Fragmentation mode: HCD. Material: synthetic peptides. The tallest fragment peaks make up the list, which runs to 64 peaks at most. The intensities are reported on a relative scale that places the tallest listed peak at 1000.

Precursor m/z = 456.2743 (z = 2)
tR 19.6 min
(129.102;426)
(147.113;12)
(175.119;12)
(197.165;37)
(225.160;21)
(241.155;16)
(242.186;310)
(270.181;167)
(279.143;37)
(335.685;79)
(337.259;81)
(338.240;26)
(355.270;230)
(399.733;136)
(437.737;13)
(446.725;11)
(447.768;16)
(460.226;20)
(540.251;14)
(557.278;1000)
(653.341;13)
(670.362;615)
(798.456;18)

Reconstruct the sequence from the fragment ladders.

The 2+ precursor ion, m/z 456.2743, has neutral mass 910.534 Da.

y series, reading in from the C-terminus, initial value water plus a proton (19.018):
y1 175.119: +156.101 = R
y? 460.226: +285.107 = a stretch that the mass alone does not identify
y? 557.278: +97.052 = P
y? 670.362: +113.084 = L/I
y? 798.456: +128.094 = K
Difference between MH+ and the last y ion: 113.09 = L/I

b series from the N-terminal end, starting value H+ (1.007):
b2 242.186: +241.179 = a gap that may be K + L/I (this step gives no order)
b3 355.270: +113.084 = L/I

What the steps support is LKLP<gap 285.107>R; they leave the rest open. L stands for leucine or isoleucine, which have the same mass.

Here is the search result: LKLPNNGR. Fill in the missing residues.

285.107 = NNG (calculated 285.107)
Whole peptide: calculated 910.535 Da, measured 910.534.

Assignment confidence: 99%
Peak annotations:
175.119 → y1
225.160 → b2-NH3
242.186 → b2
279.143 → y5(2+)
335.685 → y6(2+)
337.259 → b3-H2O
338.240 → b3-NH3
355.270 → b3
399.733 → y7(2+)
460.226 → y4
540.251 → y5-NH3
557.278 → y5
653.341 → y6-NH3
670.362 → y6
798.456 → y7